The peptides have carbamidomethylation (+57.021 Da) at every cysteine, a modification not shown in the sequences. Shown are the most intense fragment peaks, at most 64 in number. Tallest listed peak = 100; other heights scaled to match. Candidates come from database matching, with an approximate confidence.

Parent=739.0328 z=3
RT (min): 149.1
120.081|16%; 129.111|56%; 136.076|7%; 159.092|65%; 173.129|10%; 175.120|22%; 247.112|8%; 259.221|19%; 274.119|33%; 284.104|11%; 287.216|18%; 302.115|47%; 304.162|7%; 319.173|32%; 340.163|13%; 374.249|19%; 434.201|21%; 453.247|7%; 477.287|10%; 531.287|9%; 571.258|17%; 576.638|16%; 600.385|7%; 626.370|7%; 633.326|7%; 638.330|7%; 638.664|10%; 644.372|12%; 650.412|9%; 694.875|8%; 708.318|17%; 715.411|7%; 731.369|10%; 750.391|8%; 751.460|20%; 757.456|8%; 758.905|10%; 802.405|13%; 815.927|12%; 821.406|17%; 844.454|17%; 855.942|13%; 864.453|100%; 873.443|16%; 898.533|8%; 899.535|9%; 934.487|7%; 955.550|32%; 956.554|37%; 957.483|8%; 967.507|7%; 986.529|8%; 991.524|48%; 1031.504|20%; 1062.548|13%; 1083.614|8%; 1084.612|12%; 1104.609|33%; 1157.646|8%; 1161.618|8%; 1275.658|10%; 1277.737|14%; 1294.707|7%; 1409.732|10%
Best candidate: DWWPNQLNVQILHHN(+0.98)SGR - confident, 99%
Modified residues: deamidation on N15
Chemical formula: C99H143N31O28
Calculated mass: 2214.0719 Da
Precursor mass error: +2.1 ppm
Bond coverage: 15 of 17
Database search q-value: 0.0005
From protein: Catalase-peroxidase (katG, Q2JZT8)
Species: Rhizobium etli
Neutral mass: 2214.077 Da
Peak identities:
159.092	Imm-W
175.120	y1
274.119	a2
284.104	b2-H2O
302.115	b2
319.173	y3
340.163	int PNQ
434.201	y4
453.247	int PNQL
571.258	y5
576.638	y15+++
638.330	y11++
638.664	y16+++
694.875	y12++
708.318	y6
750.391	y13-NH3++
758.905	y13++
815.927	y14++
821.406	y7
855.942	y15-NH3++
864.453	y15++
934.487	y8
1062.548	y9
1161.618	y10
1275.658	y11

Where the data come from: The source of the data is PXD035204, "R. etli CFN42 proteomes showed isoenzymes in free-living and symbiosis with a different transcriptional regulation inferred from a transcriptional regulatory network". Organism: Rhizobium etli CFN 42. Experimental condition: strain: CFN42; material: free-living cells; setting: free-living culture; time: 6 h growth; medium: minimal medium with ammonium chloride and succinate. Proteins were cut into peptides with trypsin. Mass spectrometer: LTQ. Fragmentation method: HCD.